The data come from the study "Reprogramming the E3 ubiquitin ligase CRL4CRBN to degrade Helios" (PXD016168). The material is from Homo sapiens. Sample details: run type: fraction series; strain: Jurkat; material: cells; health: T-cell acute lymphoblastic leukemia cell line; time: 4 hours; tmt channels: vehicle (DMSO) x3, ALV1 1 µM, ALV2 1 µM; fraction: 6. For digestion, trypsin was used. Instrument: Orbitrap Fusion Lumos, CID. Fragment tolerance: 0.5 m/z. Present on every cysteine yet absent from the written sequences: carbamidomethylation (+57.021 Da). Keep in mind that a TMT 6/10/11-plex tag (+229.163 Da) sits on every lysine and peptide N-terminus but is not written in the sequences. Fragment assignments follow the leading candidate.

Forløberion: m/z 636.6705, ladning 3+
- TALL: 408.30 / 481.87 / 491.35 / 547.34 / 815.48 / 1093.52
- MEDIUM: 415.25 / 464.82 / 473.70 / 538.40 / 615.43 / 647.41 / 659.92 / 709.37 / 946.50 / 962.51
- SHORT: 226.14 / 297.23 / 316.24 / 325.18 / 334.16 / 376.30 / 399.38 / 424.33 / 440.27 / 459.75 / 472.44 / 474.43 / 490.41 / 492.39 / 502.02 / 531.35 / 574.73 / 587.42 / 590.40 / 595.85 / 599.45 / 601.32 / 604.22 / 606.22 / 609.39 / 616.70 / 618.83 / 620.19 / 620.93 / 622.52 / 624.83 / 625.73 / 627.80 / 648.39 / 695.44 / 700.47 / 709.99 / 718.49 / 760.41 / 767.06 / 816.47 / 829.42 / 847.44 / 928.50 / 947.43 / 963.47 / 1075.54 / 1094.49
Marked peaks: 376.30 [y1], 408.30 [y6++], 464.82 [b6-H2O++], 472.44 [b2], 473.70 [b6++], 481.87 [y7++], 491.35 [y2], 492.39 [y2 isotope], 531.35 [y8++], 538.40 [b7-H2O++], 547.34 [b7++], 574.73 [y9++], 590.40 [y3], 595.85 [b8++], 647.41 [y4], 648.39 [y4 isotope], 659.92 [b10++], 709.37 [b11++], 718.49 [y5], 760.41 [b4], 815.48 [y6], 816.47 [y6 isotope], 829.42 [b5-H2O], 847.44 [b5], 928.50 [b6-H2O], 946.50 [b6], 947.43 [b6 isotope], 962.51 [y7], 963.47 [y7 isotope], 1075.54 [b7-H2O], 1093.52 [b7], 1094.49 [b7 isotope]
Proposed peptide: ELCQSVM[Oxidation]PAGVDK
Chance of being right: 99%
Modified residues: oxidation on M7
Theoretical neutral mass: 1906.9898 Da
Share of listed intensity explained: 84%
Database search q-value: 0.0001
Protein match: Nuclear pore complex protein Nup205 (NUP205, Q92621)
Residues: 1853-1865
Protein's organism: Homo sapiens
Residues whose order the peaks leave open: E1-L2, C3-Q4